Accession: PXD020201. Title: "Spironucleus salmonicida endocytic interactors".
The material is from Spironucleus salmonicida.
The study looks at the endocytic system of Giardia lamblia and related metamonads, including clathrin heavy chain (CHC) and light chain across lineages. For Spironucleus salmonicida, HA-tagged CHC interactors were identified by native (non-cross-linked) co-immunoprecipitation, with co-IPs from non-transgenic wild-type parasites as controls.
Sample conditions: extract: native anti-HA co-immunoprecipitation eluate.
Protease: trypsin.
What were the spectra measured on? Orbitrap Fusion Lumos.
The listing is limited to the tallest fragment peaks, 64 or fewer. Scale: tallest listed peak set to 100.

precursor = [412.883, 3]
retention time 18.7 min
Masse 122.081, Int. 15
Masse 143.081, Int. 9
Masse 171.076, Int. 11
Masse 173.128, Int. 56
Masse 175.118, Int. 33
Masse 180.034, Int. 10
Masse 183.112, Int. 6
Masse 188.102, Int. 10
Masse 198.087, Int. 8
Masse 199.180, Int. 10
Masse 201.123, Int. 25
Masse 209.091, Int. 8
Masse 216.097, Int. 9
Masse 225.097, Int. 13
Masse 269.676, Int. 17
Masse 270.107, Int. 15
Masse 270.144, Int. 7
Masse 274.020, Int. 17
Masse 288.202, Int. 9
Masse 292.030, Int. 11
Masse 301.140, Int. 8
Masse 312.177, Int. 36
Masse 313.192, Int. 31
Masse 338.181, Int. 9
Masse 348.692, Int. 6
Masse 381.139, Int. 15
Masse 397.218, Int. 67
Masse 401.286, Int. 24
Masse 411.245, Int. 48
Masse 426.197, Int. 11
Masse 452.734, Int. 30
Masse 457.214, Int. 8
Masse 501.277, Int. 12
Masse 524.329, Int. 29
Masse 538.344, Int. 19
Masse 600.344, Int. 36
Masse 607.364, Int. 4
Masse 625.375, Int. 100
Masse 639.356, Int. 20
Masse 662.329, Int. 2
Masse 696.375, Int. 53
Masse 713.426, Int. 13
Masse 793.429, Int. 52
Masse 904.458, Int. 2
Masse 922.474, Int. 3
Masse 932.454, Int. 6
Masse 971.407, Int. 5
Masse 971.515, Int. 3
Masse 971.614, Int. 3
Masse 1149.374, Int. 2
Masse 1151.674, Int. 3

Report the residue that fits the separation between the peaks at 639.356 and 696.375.
The separation is 57.019, consistent with glycine (G) at residue mass 57.021.

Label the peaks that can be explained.
175.12 -> y1, 312.18 -> y2, 411.25 -> y3, 524.33 -> y4, 639.36 -> y5, 696.38 -> y6, 348.69 -> y6^2, 793.43 -> y7, 397.22 -> y7^2, 922.47 -> y8, 216.10 -> b2, 904.46 -> y8-H2O, 452.73 -> y8-H2O^2, 198.09 -> b2-H2O, 426.20 -> b4-H2O, 188.10 -> a2, 173.13 -> int. TV-CO, 183.11 -> int. TV-H2O, 201.12 -> int. TV, 270.11 -> int. PGD

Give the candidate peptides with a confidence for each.
1) NTVEPGDIVHR (prob. 99%)

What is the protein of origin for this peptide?
DNA-directed RNA polymerase subunit (SS50377_14760, V6LKV8), residues 476 to 486.

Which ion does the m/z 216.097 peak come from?
For m/z 216.097, the assignment is b2: the first 2 residues (NT), charge 1+.